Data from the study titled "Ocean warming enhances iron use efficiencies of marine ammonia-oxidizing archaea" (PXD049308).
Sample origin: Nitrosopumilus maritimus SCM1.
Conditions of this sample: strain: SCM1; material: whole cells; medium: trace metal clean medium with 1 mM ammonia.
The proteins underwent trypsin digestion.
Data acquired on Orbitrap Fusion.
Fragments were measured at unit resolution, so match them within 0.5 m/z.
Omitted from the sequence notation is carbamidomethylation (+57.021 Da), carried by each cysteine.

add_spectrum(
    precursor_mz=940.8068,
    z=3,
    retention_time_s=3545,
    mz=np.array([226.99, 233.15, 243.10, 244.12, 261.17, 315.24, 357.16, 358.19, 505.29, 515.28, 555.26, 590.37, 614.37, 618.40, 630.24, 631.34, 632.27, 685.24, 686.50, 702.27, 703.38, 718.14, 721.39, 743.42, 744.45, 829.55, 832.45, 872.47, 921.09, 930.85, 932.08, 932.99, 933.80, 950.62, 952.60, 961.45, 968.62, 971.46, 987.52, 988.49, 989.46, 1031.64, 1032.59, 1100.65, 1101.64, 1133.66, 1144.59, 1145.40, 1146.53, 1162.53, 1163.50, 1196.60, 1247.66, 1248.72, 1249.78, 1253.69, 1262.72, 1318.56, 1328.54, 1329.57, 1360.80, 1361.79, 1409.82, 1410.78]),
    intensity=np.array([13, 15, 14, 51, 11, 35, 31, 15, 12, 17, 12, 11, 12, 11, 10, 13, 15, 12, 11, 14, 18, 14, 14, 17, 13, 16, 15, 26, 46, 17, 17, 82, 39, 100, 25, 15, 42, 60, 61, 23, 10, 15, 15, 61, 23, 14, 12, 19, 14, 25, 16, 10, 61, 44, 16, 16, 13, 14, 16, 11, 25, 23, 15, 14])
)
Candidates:
  EIFNQAEENSPSIIFIDEIDSIAPK as its M+1 isotope (high)
Molecular formula: C126H195N29O44; Explained intensity: 46%; Bond coverage: 16 of 24; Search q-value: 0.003; Protein match: AAA family ATPase, CDC48 subfamily (Nmar_0011, A9A502); Protein positions: 261-285; Protein's organism: Nitrosopumilus maritimus; Observed mass: 2819.399 Da (M+1 peak); Order not shown by the fragments: E1-I2, F3-Q5, N9-S10, P11-I13, I19-D20, P24-K25
Ion assignments:
243.10: b2
244.12: y2
315.24: y3
515.28: y5
614.37: b5-H2O
630.24: y6 or b11^2
632.27: b5
703.38: b6
721.39: b13-H2O^2
743.42: y7
829.55: y15^2
832.45: b7
872.47: y8
921.09: y17-H2O^2
961.45: b8
987.52: y9
988.49: y9 isotope
1100.65: y10
1101.64: y10 isotope
1162.53: b10
1163.50: b10 isotope
1196.60: b21^2
1247.66: y11
1248.72: y11 isotope
1360.80: y12
1361.79: y12 isotope